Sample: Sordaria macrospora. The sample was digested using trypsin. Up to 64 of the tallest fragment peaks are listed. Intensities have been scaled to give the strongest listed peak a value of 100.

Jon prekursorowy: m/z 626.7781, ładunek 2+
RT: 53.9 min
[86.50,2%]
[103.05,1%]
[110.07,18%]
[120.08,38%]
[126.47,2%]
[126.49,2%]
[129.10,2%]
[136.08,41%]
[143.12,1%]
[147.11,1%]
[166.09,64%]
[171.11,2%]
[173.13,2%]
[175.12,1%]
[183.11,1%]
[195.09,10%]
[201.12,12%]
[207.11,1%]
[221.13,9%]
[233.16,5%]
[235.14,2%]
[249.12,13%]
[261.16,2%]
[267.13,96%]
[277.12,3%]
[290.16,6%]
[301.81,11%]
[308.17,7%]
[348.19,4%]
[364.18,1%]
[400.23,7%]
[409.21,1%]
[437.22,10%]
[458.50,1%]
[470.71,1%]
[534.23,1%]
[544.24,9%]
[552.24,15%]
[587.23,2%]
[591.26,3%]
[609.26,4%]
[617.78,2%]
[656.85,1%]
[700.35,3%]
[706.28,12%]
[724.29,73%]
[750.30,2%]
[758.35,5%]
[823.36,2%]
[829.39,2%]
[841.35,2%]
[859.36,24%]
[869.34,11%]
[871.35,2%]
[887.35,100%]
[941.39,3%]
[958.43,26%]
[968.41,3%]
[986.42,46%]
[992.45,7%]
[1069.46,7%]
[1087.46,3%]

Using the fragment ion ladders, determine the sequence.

The neutral mass is 1251.542 Da for the 2+ precursor at m/z 626.7781.

b series, read from the N-terminus, beginning at a proton (1.007):
b2 195.09: +194.08 = possibly G + H
b3 308.17: +113.08 = L/I
b4 437.22: +129.05 = E
b5 552.24: +115.02 = D
b6 609.26: +57.02 = G
b7 724.29: +115.03 = D
b8 887.35: +163.06 = Y
b9 986.42: +99.07 = V
Subtract the last b ion from the whole peptide (MH+, less water): 248.12 = possibly F + T

These steps get as far as <194.08>LEDGDYV<248.12>, leaving the gaps open. Each L may be isoleucine.

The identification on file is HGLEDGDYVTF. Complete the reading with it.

- HG: calculated 194.080, observed 194.08
- TF: calculated 248.116, observed 248.12
Whole peptide: calculated 1251.541 Da, measured 1251.542.

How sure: confident
Peak labels:
imm. H: 110.07
imm. F: 120.08
imm. Y: 136.08
int(GL-CO): 143.12
y1: 166.09
int(GL): 171.11
int(VT-CO): 173.13
int(VT-H2O): 183.11
b2: 195.09
int(VT): 201.12
y2-H2O: 249.12
y2: 267.13
b3-H2O: 290.16
b3: 308.17
y3-H2O: 348.19
b4: 437.22
b5-H2O: 534.23
b10++: 544.24
b5: 552.24
b6-H2O: 591.26
b6: 609.26
prec-H2O++: 617.78
b7-H2O: 706.28
b7: 724.29
a8: 859.36
b8-H2O: 869.34
b8: 887.35
a9: 958.43
b9-H2O: 968.41
b9: 986.42
b10-H2O: 1069.46